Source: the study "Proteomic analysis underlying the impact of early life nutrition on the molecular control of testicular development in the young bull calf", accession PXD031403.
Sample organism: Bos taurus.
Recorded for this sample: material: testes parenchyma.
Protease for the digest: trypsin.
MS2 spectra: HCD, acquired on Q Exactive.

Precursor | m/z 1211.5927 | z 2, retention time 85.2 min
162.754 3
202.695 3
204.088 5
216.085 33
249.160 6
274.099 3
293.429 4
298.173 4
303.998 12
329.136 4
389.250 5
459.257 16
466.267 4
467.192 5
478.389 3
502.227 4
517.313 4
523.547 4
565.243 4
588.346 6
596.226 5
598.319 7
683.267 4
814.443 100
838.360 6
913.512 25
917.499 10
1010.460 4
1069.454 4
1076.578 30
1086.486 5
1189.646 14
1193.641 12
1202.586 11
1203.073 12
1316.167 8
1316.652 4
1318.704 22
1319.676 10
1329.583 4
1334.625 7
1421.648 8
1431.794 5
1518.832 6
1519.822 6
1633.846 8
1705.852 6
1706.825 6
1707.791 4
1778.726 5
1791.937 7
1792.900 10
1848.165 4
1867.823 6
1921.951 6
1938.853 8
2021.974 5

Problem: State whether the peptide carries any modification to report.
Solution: None.

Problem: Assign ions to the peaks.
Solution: 389.250 [y3 +TRL], 517.313 [y4 +Q], 588.346 [y5 +A], 814.443 [y7 +PE], 913.512 [y8 +V], 1076.578 [y9 +Y], 1189.646 [y10 +I], 1318.704 [y11 +E], 1431.794 [y12 +I], 1518.832 [y13 +S], 1633.846 [y14 +D], 1791.937 [y16 +SA], 2021.974 [y18 +TE], 502.227 [b5], 1086.486 [b11-H2O], 1329.583 [b13-NH3], 1202.586 [precursor-H2O^2], 1203.073 [precursor-NH3^2]

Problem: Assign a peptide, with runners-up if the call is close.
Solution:
1. QNSATESADSIEIYVPEAQTRL 99%

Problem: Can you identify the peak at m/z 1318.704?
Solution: The ion y11 gives the peak at m/z 1318.704; it corresponds to the last 11 residues (EIYVPEAQTRL), charge 1+.

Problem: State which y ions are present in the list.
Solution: y3, y4, y5, y7, y8, y9, y10, y11, y12, y13, y14, y16 and y18.

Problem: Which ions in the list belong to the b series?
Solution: b5.